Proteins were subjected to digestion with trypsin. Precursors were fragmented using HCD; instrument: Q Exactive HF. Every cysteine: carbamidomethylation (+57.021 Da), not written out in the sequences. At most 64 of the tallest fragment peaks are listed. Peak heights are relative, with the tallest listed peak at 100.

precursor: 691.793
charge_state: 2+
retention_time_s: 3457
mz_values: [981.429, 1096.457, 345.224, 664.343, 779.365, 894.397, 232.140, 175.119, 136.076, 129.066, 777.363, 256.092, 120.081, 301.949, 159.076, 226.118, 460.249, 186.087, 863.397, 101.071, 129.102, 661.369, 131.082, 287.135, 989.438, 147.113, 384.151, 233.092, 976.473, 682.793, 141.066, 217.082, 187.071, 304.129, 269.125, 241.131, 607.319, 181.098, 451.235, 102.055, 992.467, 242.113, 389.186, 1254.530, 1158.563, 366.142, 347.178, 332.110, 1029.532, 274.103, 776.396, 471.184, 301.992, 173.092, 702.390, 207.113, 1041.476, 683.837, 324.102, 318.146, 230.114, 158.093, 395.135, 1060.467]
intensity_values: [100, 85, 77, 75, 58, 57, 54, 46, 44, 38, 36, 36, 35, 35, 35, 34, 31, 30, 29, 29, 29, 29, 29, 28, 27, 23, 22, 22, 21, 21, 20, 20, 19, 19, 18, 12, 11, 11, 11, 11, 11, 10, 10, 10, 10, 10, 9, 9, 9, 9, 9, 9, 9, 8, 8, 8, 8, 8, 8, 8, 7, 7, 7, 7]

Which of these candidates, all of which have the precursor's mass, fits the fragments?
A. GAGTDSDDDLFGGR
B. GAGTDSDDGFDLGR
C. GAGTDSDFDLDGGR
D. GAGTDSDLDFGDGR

GAGTDSDDGFDLGR, listed as B.

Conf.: near certain
Labelled peaks: 101.071 -> a2, 120.081 -> immonium F, 129.066 -> b2, 131.082 -> internal GT-CO, 141.066 -> internal GT-H2O, 158.093 -> a3, 159.076 -> internal GT, 175.119 -> y1, 186.087 -> b3, 217.082 -> internal TD, 230.114 -> internal AGT, 232.140 -> y2, 256.092 -> internal GTD-H2O, 269.125 -> b4-H2O, 274.103 -> internal GTD, 287.135 -> b4, 345.224 -> y3, 384.151 -> b5-H2O, 460.249 -> y4, 471.184 -> b6-H2O, 607.319 -> y5, 664.343 -> y6, 682.793 -> p-H2O^2+, 779.365 -> y7, 894.397 -> y8, 981.429 -> y9, 1096.457 -> y10, 1254.530 -> y12